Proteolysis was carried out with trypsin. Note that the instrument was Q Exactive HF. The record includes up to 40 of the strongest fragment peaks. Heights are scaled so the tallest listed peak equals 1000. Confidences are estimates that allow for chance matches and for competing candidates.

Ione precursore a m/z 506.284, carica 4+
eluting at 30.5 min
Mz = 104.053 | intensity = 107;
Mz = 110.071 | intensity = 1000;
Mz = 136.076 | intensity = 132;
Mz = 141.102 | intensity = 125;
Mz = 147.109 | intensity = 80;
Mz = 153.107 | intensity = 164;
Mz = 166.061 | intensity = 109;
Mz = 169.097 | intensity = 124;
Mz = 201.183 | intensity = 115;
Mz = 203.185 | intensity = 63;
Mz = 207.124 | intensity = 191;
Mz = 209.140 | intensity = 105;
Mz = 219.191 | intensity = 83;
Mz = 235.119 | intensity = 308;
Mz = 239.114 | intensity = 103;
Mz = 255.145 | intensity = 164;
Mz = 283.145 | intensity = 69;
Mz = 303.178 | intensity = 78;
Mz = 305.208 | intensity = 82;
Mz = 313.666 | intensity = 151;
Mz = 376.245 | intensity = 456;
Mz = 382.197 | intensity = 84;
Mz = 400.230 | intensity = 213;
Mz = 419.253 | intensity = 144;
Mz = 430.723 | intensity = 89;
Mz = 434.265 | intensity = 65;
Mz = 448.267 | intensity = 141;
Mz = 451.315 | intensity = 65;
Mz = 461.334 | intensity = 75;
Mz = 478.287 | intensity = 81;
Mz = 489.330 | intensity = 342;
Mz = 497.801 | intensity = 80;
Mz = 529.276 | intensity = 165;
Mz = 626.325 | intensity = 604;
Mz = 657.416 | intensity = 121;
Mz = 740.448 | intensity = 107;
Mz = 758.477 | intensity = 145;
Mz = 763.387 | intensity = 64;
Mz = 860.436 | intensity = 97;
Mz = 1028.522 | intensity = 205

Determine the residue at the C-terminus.
Arginine [R].

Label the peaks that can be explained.
400.230 -> y4 | 529.276 -> y5 +E | 626.325 -> y6 +P | 313.666 -> y6^2 | 763.387 -> y7 +H | 382.197 -> y7^2 | 860.436 -> y8 +P | 430.723 -> y8^2 | 1028.522 -> y10 +PA | 376.245 -> b1 +[+304.2054]-A | 489.330 -> b2 +L | 657.416 -> b4 +PA | 758.477 -> b5 +T | 448.267 -> b6^2 +H | 497.801 -> b7^2 +V | 255.145 -> y2-17 | 740.448 -> b5-18 | 461.334 -> a2 | 141.102 -> internal-PA-28 | 169.097 -> internal-PA | 207.124 -> internal-PH-28 | 235.119 -> internal-PH | 239.114 -> internal-TH | 110.071 -> immonium H

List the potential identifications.
[+304.2054]-ALPATHVPAPHPEGAPR, 0.99

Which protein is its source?
Zinc finger protein with KRAB and SCAN domains 1 (ZKSCAN1, A0A452F9W1), residues 194 to 210; it is shared, with other genes numbering 1.

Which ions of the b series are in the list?
b1, b2, b4, b5, b6 and b7.

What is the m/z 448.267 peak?
You are looking at b6^2 at m/z 448.267, which corresponds to the first 6 residues (ALPATH), charge 2+.